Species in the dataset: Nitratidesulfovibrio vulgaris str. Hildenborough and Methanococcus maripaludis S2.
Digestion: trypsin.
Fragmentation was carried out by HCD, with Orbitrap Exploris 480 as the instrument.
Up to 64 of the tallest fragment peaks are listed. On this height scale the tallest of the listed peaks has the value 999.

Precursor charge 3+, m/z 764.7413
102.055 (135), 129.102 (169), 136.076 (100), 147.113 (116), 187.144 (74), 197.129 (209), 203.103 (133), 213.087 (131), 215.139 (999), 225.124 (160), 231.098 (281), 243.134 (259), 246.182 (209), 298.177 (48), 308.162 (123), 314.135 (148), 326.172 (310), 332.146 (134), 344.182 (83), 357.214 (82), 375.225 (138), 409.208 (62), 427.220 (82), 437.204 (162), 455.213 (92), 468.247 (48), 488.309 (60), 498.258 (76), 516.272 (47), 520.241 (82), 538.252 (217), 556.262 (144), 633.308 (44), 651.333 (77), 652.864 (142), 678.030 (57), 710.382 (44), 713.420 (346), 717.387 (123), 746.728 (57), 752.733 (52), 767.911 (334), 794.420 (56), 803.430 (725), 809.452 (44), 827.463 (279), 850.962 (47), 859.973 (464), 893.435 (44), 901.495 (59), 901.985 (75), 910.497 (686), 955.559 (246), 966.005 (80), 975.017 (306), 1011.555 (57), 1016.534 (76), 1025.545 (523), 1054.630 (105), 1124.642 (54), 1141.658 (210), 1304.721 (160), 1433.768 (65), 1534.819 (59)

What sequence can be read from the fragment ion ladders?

Neutral precursor mass: 2291.202 Da, from m/z 764.7413 at charge 3+.

y series (read from the C-terminus; start 19.018, water plus a proton):
y1 147.113: +128.095 = K
y2 246.182: +99.069 = V
y3 375.225: +129.043 = E
y4 488.309: +113.084 = L/I
y6 713.420: +225.111 = perhaps P + Q (order unknown)
y7 827.463: +114.043 = N
y8 955.559: +128.096 = K
y9 1054.630: +99.071 = V
y10 1141.658: +87.028 = S
y11 1304.721: +163.063 = Y
y12 1433.768: +129.047 = E
y13 1534.819: +101.051 = T
From the final y ion to the full peptide (MH+): 757.39 = a gap that this step does not resolve

For the b series, read from the N-terminus and start from a proton (1.007):
b2 243.134: +242.127 = perhaps E + L/I, or K + N (order unknown)
b3 344.182: +101.048 = T

Across the two ladders, b 344.182 to the complement of y 1534.819: 414.22 = a gap that this step does not resolve

The steps fix [242.127]T[414.22]TEYSVKN[225.111]LEVK, where a mass stands for residues that they leave open. Mass does not tell L from I, so L stands for either.

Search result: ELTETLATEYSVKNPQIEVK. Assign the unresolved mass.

Gap 242.127 -> EL (242.127)
Gap 414.22 -> ETLA (414.211)
Gap 225.111 -> PQ (225.111)
Calculated mass 2291.190 Da; observed 2291.202 Da.

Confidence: secure
Peak identities: 102.055: a1 | 129.102: y1-H2O | 136.076: immonium Y | 147.113: y1 | 203.103: int(TE-CO) | 213.087: int(TE-H2O) | 215.139: a2 | 225.124: b2-H2O | 231.098: int(TE) | 243.134: b2 | 246.182: y2 | 314.135: int(TET-H2O) | 326.172: b3-H2O | 332.146: int(TET) | 344.182: b3 | 357.214: y6++ | 375.225: y3 | 455.213: b4-H2O | 468.247: int(PQIE) | 488.309: y4 | 556.262: b5-H2O | 652.864: y11++ | 713.420: y6 | 717.387: y12++ | 767.911: y13++ | 794.420: y14-H2O++ | 803.430: y14++ | 809.452: y7-H2O | 827.463: y7 | 850.962: y15-H2O++ | 859.973: y15++ | 901.495: y16-H2O++ | 901.985: y16-NH3++ | 910.497: y16++ | 955.559: y8 | 966.005: y17-H2O++ | 975.017: y17++ | 1016.534: y18-H2O++ | 1025.545: y18++ | 1054.630: y9 | 1124.642: y10-NH3 | 1141.658: y10 | 1304.721: y11 | 1433.768: y12 | 1534.819: y13